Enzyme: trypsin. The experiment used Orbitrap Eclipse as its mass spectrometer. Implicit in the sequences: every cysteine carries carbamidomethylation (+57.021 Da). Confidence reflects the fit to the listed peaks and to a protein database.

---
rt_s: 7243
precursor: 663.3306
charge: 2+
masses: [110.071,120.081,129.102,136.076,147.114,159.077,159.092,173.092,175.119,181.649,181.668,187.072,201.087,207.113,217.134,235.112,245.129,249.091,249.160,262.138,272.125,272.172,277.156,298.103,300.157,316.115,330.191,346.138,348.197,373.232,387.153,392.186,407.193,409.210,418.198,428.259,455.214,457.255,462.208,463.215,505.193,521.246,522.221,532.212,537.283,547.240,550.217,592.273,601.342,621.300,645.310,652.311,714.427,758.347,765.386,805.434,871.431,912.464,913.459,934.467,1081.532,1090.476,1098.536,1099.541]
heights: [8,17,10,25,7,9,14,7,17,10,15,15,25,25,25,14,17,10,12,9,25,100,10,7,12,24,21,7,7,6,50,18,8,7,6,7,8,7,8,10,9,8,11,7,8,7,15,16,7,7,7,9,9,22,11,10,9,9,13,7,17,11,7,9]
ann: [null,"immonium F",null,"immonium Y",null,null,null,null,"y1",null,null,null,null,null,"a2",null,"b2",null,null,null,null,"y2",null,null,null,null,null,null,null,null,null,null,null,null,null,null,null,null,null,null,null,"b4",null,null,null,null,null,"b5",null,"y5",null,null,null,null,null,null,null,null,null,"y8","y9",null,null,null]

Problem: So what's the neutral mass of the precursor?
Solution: 1324.647 Da, found by subtracting 1.00728 from the m/z and multiplying the difference by 2.

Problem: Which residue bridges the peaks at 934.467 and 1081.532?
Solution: The step is 147.065; phenylalanine (F) has residue mass 147.068 and matches it.

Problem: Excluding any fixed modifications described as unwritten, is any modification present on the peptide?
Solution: No modification to report.

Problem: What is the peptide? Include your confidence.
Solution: {"PFFEALYADPR": 0.99}

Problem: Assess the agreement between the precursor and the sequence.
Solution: The theoretical value, m/z 663.3299, yields a relative error of +1.1 ppm.

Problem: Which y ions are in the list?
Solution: y1, y2, y5, y8 and y9.

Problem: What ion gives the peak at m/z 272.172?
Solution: Peak m/z 272.172 -> y2: the last 2 residues (PR), charge 1+.